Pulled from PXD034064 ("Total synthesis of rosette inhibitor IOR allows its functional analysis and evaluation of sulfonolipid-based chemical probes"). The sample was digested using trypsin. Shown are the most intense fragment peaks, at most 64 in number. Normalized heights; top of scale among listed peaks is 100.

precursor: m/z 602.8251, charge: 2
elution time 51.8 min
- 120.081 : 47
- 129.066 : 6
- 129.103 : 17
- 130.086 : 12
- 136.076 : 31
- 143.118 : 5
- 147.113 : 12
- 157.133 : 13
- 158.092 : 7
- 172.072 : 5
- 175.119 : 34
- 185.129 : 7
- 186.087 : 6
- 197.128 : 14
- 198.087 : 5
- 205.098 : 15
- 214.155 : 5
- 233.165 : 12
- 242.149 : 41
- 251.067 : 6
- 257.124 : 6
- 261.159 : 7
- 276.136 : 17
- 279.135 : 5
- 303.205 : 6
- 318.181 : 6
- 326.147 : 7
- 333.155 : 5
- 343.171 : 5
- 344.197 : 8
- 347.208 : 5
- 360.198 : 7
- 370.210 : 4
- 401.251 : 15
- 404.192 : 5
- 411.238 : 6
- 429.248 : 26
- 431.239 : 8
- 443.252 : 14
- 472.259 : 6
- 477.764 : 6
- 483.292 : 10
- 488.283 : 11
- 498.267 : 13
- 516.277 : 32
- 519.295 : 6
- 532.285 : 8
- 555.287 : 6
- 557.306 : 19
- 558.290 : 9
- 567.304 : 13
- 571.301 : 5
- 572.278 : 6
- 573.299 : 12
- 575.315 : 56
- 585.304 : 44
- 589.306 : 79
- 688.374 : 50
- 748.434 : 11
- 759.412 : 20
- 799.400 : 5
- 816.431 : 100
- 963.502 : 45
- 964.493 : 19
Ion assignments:
mz,ion
175.119,y1 +R
360.198,y3 +GQ
431.239,y4 +A
532.285,y5 +T
589.306,y6 +G
688.374,y7 +V
759.412,y8 +A
816.431,y9 +G
963.502,y10 +F
129.066,b2 +GA
242.149,b3 +L
158.092,y1-NH3
343.171,y3-NH3
571.301,y6-H2O
572.278,y6-NH3
799.400,y9-NH3
214.155,a3
157.133,int. AL-CO
185.129,int. AL
186.087,int. GQ
205.098,int. FG
233.165,int. LF-CO
257.124,int. AGQ
261.159,int. LF
276.136,int. FGA
318.181,int. LFG
120.081,immonium F
Proposed sequence: GALFGAVGTAGQR [firm, 99%]
Mods: none; Calculated mass: 1203.6360 Da; Explained intensity: 54%; Neutral mass: 1203.636 Da; Order not shown by the fragments: G1-A2, G11-Q12